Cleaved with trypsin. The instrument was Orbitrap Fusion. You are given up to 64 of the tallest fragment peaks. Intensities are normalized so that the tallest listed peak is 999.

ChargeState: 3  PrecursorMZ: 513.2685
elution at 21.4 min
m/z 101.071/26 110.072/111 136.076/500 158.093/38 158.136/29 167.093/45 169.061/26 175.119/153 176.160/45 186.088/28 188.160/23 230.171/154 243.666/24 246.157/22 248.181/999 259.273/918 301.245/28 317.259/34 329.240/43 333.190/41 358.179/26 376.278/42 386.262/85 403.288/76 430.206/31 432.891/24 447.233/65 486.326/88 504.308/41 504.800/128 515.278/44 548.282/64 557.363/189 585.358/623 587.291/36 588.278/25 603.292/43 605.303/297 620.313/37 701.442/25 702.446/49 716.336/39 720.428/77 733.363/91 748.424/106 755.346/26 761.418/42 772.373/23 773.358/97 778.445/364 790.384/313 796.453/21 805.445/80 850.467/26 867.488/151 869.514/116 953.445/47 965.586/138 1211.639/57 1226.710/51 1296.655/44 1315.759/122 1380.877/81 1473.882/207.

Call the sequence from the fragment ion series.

For the precursor at m/z 513.2685 in charge state 3+, the neutral mass is 1536.784 Da.

y series, C-terminal end first, starting from the mass of water plus a proton (19.018):
y1 175.119: +156.101 = R
y2 246.157: +71.038 = A
y3 333.190: +87.033 = S
y4 447.233: +114.043 = N
y5 548.282: +101.049 = T
y6 605.303: +57.021 = G
y7 733.363: +128.060 = Q
y8 790.384: +57.021 = G
y9 953.445: +163.061 = Y
What is left from the last y ion to MH+: 584.35 = a gap (residues unknown)

We read the b series from the N-terminus, starting from a proton (1.007):
b1 329.240: +328.233 = V with the terminal +229.16
b2 386.262: +57.022 = G
b4 585.358: +199.096 = tentatively A + Q, order unknown
b5 748.424: +163.066 = Y
b6 805.445: +57.021 = G

Putting the steps together: [TMT6plex]-VG[199.096 Da]YGQGTNSAR. This is not a full sequence.

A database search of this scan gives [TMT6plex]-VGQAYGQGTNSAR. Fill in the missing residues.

Gap 199.096 -> QA (199.096)
Calculated mass 1536.785 Da; observed 1536.784 Da.

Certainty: 0.99
Marked peaks:
mz,ion
101.071,imm. Q
136.076,imm. Y
158.093,y1-NH3
175.119,y1
230.171,whole tag
246.157,y2
301.245,a1
329.240,b1
333.190,y3
358.179,y7-H2O++
386.262,b2
430.206,y4-NH3
447.233,y4
486.326,a3
548.282,y5
557.363,a4
585.358,b4
587.291,y6-H2O
588.278,y6-NH3
605.303,y6
716.336,y7-NH3
720.428,a5
733.363,y7
748.424,b5
772.373,y8-H2O
773.358,y8-NH3
790.384,y8
805.445,b6
953.445,y9